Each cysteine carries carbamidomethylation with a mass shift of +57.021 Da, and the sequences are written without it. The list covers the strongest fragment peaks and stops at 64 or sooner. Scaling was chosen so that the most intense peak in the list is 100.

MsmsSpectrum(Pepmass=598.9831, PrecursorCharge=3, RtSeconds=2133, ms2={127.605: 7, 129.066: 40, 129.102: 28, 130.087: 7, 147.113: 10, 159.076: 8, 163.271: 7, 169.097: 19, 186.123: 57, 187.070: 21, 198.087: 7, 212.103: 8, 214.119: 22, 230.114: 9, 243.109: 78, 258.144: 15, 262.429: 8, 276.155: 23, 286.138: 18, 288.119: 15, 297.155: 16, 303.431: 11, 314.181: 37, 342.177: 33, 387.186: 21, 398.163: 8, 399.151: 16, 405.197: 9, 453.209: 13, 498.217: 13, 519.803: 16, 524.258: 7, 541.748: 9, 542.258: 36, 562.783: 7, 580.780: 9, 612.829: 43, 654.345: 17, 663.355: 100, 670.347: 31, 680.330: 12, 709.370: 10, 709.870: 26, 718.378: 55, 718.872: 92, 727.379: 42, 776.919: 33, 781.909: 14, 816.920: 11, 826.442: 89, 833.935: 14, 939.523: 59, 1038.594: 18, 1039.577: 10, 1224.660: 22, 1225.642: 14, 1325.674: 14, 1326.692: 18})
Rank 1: GANVQTGEVLGVKHEEK
How sure: very strong
Competing matches: none in contention
Modifications: none | Intensity explained: 81% | Bonds covered: 13 of 16 | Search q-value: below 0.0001 | Measured neutral mass: 1793.927 Da
Assignments: 129.07 is b2; 129.10 is y1-H2O; 130.09 is y1-NH3; 147.11 is y1; 159.08 is int. TG; 186.12 is int. NV-CO; 187.07 is int. GE; 212.10 is int. QT-H2O; 214.12 is int. NV; 230.11 is int. QT; 243.11 is b3; 258.14 is y2-H2O; 276.16 is y2; 286.14 is int. GEV; 288.12 is int. TGE; 314.18 is a4; 342.18 is b4; 387.19 is y3-H2O; 405.20 is y3; 453.21 is b5-NH3; 519.80 is y9^2; 542.26 is y4; 612.83 is y11^2; 654.35 is y12-H2O^2; 663.36 is y12^2; 670.35 is y5; 718.38 is y13-H2O^2; 718.87 is y13-NH3^2; 727.38 is y13^2; 776.92 is y14^2; 826.44 is y7; 833.94 is y15^2; 939.52 is y8; 1038.59 is y9; 1224.66 is y11

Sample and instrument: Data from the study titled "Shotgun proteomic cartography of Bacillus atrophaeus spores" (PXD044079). The material is from Bacillus atrophaeus ATCC 9372. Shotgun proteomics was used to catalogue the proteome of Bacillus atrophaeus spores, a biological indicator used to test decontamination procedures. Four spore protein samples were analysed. Peptides were generated by digestion with trypsin. Instrument for these spectra: Q Exactive HF.